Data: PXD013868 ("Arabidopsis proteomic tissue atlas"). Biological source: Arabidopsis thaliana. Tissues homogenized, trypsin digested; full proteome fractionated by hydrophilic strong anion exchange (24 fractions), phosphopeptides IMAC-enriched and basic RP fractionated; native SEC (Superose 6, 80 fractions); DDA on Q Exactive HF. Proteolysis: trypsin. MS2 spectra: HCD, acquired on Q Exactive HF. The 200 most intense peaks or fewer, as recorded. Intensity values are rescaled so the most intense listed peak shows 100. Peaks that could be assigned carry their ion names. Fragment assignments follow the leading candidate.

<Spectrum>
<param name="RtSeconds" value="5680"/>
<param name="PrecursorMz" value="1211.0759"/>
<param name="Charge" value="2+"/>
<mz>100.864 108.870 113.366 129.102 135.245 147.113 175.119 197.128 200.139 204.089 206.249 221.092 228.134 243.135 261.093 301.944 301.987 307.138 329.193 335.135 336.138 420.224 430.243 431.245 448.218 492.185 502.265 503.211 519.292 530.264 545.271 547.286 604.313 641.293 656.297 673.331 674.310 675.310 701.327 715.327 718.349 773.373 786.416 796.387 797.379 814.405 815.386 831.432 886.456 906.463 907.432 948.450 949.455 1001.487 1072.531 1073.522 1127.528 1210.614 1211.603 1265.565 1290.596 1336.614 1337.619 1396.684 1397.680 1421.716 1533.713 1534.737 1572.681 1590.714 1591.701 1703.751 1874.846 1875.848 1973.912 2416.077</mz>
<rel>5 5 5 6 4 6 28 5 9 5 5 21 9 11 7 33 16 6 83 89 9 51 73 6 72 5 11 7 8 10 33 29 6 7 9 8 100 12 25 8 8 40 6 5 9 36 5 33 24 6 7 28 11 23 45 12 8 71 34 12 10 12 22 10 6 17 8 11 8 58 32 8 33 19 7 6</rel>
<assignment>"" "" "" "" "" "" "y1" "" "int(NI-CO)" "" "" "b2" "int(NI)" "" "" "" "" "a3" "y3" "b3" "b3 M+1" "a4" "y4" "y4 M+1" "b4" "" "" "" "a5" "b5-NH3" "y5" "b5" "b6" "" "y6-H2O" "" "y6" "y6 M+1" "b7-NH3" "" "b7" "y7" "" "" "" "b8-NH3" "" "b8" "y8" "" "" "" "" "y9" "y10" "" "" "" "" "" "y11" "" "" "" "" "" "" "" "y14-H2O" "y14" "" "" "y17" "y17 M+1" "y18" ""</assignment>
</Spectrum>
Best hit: GYNIVGNIGDQW(+31.99)ADLVEDTPGR (0.90)
Modifications: dioxidation on W12
Theoretical neutral mass: 2420.1244 Da
Error: +5.3 ppm
Intensity explained: 67%
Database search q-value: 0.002
Order not fixed by the main ion series: G1-Y2, G9-Q11, P20-G21